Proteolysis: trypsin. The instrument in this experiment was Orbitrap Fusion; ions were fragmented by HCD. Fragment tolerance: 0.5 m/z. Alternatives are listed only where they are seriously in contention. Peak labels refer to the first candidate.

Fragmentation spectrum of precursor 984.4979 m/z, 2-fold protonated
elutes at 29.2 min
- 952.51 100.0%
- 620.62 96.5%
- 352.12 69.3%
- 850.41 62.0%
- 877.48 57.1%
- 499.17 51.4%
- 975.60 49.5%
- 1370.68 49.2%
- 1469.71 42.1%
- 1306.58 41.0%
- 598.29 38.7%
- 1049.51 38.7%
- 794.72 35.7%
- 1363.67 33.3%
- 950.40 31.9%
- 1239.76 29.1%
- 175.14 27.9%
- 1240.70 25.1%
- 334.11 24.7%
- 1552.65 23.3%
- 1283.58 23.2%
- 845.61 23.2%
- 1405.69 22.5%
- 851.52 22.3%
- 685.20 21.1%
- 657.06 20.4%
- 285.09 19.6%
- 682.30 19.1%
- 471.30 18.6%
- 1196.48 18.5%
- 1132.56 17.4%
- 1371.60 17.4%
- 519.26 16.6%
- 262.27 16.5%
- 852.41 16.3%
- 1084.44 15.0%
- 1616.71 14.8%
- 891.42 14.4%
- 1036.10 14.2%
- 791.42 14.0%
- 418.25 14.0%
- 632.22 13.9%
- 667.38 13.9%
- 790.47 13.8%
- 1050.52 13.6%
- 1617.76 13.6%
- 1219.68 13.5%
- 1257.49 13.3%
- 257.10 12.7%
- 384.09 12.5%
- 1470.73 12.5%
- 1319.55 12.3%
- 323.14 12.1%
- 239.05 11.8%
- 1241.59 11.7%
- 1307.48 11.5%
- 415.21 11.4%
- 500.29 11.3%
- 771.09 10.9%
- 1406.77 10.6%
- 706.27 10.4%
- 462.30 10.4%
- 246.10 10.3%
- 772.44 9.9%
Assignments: y1+ +R = 175.14, y4+ +GVS = 418.25, y5+ +T = 519.26, y6+ +I = 632.22, y8+ +GT = 790.47, y11+ +GTT = 1049.51, y12+ +M[Oxidation] = 1196.48, y13+ +S = 1283.58, y14+ +S = 1370.68, y15+ +V = 1469.71, y16+ +F = 1616.71, y17++ +H = 877.48, b3+ +ITH = 352.12, b4+ +F = 499.17, b5+ +V = 598.29, b6+ +S = 685.20, b7+ +S = 772.44, b3-H2O+ = 334.11, b6-H2O+ = 667.38, a4+ = 471.30, y9+ or a8+ = 891.42, p-H2O++ = 975.60, b4+ M+1 = 500.29, y11+ M+1 = 1050.52, y14+ M+1 = 1371.60, y15+ M+1 = 1470.73, y16+ M+1 = 1617.76
Interpretation: ITHFVSSM[Oxidation]GTTGTITGVSR (almost certain, 99%)
Formula: C83H138N24O29S | Monoisotopic mass: 1966.9782 Da | Mass error: +1.5 ppm | Explained intensity: 45% | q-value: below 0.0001 | Observed mass: 1966.981 Da